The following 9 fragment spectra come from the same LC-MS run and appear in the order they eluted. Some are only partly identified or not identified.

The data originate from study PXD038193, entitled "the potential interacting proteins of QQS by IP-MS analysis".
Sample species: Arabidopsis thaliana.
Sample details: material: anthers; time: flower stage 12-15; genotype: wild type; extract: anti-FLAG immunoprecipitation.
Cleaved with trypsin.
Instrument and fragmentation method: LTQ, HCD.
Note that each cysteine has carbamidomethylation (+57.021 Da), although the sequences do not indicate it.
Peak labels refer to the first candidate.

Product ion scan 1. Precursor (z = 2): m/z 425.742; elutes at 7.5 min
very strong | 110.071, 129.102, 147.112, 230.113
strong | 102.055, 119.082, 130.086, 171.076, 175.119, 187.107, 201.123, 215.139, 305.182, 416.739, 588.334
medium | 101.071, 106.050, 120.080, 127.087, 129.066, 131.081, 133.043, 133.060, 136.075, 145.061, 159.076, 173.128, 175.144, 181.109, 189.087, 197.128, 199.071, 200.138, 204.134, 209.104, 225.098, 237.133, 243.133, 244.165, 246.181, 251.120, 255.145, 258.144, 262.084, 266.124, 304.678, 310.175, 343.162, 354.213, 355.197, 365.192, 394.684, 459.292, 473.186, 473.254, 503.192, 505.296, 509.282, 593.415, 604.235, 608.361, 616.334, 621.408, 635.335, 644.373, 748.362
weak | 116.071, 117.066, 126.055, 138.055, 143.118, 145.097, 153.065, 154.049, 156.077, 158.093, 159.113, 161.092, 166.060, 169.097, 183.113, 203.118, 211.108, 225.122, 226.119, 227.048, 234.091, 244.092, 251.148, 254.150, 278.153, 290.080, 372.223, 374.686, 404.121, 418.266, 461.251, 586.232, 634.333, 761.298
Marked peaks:
147.112: y1+ +K
244.165: y2+ +P
372.223: y3+ +Q
509.282: y4+ +H
255.145: y4++
304.678: y5++ +V
243.133: b2+ +EI
129.102: y1-H2O+
130.086: y1-NH3+
354.213: y3-H2O+
355.197: y3-NH3+
225.122: b2-H2O+
461.251: b4-H2O+
102.055: a1+
215.139: a2+
416.739: precursor-H2O++
365.192: int. VHQ
101.071: imm Q
110.071: imm H
Suggested sequence: EIVHQPK - good, 85%; alternatively anything else - speculative, 15%
PTMs: none

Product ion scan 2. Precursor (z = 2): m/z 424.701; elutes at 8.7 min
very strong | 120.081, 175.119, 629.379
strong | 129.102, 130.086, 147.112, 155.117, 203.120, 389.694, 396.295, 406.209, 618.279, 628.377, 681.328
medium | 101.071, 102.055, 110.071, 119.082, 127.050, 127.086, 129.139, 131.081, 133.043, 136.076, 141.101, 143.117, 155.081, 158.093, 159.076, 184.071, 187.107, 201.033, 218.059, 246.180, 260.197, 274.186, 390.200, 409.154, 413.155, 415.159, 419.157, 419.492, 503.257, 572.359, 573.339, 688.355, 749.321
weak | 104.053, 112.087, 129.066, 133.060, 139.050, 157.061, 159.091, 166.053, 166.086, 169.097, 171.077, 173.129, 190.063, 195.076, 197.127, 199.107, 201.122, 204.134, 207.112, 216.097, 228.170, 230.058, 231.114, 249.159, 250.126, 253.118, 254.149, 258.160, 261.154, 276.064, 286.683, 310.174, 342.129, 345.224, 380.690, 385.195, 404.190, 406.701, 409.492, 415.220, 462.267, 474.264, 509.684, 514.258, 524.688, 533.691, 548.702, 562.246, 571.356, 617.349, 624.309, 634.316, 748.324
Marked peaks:
175.119: y1+ +R
274.186: y2+ +V
345.224: y3+ +A
474.264: y4+ +E
573.339: y5+ +V
688.355: y6+ +D
276.064: b2+ +CD
158.093: y1-NH3+
133.043: a1+
102.055: imm E
112.087: imm R-NH3
Suggested sequence: CDVEAVR - good, 85%; alternatively VMDVNDR - speculative, 5%
PTMs: only the fixed ones

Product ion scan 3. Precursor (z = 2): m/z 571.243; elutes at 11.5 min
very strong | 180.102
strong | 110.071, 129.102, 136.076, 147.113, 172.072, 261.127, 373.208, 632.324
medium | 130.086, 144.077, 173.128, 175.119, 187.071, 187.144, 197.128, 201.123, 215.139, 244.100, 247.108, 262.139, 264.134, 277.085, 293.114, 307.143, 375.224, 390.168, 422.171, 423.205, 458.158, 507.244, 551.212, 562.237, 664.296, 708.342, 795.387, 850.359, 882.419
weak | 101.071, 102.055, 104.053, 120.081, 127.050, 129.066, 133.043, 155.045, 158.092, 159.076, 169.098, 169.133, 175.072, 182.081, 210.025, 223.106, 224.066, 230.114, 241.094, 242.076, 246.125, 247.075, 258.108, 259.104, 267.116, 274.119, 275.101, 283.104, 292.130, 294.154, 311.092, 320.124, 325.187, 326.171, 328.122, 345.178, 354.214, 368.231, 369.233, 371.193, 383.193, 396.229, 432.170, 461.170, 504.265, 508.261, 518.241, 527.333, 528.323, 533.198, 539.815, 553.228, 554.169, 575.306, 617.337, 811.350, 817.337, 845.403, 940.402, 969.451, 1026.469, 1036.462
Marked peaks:
147.113: y1+ +K
307.143: y2+ +C
422.171: y3+ +D
551.212: y4+ +E
664.296: y5+ +I
850.359: y7+ +GE
292.130: b2+ +QY
129.102: y1-H2O+
130.086: y1-NH3+
533.198: y4-H2O+
274.119: b2-H2O+
275.101: b2-NH3+
461.170: b4-NH3+
817.337: b7-H2O+
101.071: a1+
264.134: a2+
562.237: precursor-H2O++
102.055: imm E
133.043: imm C(cam)
136.076: imm Y
Suggested sequence: QYGEIEDCK - good, 95%
PTMs: only the fixed ones
Another precursor seems to contribute: NGSSYGAEIDK (2+, m/z 570.76): b2+ 172.072, b3+ 259.104, y2+ 262.139, y3+ 375.224, y4+ 504.265, y5+ 575.306, y6+ 632.324, y7+ 795.387, y8+ 882.419, y9+ 969.451, y10+ 1026.469

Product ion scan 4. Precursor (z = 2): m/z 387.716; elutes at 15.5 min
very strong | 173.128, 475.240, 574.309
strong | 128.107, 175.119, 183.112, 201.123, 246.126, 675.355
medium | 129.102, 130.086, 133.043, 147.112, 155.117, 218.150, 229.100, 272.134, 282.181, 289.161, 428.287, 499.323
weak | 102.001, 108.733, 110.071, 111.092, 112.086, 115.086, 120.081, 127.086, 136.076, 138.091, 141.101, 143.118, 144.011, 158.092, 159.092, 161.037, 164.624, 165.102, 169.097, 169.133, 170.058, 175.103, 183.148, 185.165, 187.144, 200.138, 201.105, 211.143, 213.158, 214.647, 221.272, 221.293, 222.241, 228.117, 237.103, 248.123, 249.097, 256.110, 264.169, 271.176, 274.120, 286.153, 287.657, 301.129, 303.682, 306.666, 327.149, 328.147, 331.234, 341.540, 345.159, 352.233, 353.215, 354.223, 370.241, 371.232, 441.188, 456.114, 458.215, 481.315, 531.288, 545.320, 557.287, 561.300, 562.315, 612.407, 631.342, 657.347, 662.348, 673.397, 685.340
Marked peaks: -
Suggested sequence: none found

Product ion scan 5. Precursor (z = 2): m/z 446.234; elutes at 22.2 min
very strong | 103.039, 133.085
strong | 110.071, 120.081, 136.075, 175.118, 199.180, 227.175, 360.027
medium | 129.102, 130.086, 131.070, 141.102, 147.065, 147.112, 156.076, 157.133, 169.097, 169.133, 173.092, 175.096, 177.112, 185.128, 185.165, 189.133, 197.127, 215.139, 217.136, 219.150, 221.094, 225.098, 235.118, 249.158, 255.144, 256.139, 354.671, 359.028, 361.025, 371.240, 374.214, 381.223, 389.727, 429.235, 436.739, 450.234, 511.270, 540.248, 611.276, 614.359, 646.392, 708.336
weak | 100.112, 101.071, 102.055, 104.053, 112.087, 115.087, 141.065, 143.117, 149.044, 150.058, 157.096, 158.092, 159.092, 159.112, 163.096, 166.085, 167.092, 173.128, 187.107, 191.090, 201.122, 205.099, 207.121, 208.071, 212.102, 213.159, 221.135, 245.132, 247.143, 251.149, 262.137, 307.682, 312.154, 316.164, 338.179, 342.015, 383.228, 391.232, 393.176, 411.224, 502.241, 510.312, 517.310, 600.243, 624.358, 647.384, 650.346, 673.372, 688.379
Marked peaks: -
Suggested sequence: none found

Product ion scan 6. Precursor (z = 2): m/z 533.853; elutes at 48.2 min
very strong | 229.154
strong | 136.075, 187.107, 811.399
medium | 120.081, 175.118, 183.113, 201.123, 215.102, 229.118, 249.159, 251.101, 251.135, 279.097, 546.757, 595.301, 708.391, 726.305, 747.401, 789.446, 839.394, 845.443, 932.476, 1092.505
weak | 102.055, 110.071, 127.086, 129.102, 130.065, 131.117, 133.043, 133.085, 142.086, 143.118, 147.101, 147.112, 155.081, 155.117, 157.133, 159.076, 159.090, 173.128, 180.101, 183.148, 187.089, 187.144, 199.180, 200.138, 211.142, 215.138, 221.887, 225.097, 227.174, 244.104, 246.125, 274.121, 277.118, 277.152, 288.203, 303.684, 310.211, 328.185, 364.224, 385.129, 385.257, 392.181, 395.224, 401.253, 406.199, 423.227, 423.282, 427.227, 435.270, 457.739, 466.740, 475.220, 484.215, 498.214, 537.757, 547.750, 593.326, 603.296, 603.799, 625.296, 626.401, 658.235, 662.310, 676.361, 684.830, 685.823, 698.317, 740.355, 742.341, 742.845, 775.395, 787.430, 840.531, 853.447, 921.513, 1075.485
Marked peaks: -
Suggested sequence: no reliable match

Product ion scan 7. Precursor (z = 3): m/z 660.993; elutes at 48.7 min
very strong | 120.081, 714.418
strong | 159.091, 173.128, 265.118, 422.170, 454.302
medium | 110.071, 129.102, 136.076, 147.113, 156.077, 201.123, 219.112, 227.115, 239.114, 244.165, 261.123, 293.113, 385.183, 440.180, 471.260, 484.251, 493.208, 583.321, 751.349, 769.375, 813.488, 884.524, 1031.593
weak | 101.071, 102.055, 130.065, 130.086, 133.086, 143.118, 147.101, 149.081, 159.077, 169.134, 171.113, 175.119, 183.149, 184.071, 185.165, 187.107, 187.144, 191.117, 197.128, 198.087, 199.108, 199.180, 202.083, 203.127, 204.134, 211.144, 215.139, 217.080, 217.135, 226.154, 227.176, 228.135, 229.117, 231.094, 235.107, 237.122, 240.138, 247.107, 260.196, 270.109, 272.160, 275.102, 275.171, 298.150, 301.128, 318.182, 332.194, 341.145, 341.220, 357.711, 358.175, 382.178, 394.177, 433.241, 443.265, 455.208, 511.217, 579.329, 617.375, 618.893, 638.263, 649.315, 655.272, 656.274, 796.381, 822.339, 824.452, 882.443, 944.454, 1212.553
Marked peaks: -
Suggested sequence: no reliable match
Several fragments fit a peptide of similar m/z: TVGGGDDAFNTFFSETGAGK (3+, m/z 659.97): y1+ 147.113, b2+ 201.123, y2+ 204.134, y3+ 275.171, y4+ 332.194, y5+ 433.241, y7+ 649.315, y8+ 796.381

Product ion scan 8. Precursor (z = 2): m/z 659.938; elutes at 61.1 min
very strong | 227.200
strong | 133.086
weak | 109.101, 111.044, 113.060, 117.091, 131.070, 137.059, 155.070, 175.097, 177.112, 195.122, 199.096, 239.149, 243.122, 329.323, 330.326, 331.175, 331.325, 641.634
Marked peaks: -
Suggested sequence: not identified

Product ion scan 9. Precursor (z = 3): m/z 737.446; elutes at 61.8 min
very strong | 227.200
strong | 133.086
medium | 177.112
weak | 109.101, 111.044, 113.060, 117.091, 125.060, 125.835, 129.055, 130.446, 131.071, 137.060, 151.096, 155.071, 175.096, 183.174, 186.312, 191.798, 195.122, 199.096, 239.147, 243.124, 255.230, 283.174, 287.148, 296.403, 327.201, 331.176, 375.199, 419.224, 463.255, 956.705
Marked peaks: -
Suggested sequence: unassigned